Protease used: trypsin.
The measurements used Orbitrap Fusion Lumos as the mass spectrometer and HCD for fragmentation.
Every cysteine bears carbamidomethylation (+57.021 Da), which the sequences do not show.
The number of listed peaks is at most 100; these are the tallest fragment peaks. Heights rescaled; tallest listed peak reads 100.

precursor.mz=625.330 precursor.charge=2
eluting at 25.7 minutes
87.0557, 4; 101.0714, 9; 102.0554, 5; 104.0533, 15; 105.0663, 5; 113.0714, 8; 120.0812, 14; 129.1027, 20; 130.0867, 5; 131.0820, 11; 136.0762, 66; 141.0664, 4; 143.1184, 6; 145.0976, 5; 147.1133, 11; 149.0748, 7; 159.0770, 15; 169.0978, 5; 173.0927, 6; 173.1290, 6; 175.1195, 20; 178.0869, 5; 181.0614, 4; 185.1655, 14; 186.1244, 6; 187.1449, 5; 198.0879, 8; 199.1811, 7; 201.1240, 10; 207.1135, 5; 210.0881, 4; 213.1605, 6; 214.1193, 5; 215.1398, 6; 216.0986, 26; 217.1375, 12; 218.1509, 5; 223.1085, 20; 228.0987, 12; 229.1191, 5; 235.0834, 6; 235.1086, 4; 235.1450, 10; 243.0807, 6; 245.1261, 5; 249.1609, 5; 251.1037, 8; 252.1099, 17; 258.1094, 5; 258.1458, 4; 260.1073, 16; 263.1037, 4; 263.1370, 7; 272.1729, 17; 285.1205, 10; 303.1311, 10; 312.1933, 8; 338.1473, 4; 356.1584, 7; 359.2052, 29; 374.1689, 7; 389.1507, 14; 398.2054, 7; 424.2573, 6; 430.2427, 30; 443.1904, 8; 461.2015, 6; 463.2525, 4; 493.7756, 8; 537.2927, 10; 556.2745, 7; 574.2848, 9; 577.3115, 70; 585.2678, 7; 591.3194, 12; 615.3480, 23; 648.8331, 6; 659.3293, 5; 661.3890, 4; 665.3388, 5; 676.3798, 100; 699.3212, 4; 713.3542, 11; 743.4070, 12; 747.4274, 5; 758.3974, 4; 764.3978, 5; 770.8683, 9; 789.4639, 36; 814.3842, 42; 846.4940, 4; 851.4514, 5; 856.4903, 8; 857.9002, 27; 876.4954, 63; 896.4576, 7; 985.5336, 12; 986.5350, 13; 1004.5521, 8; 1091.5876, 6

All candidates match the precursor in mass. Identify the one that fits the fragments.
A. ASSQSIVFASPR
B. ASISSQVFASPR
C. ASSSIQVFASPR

Choice A (ASSQSIVFASPR). b and y ions that find a matching peak: 14 for A, 9 for B and 10 for C.

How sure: 99%
Fragment ions: Imm-Q = 101.0714, Imm-F = 120.0812, a2 = 131.0820, b2-H2O = 141.0664, b2 = 159.0770, int(SI-CO) = 173.1290, y1 = 175.1195, int(IV-CO) = 185.1655, int(SQ-H2O) = 198.0879, int(SI) = 201.1240, int(IV) = 213.1605, int(SQ) = 216.0986, b3-H2O = 228.0987, y2 = 272.1729, int(SSQ-H2O) = 285.1205, int(SSQ) = 303.1311, b4-H2O = 356.1584, y3 = 359.2052, b4 = 374.1689, y4 = 430.2427, b5-H2O = 443.1904, b5 = 461.2015, y9-H2O 2+ = 493.7756, y10-H2O 2+ = 537.2927, b6-H2O = 556.2745, b6 = 574.2848, y5 = 577.3115, y6 = 676.3798, y7 = 789.4639, y8 = 876.4954, y9 = 1004.5521, y10 = 1091.5876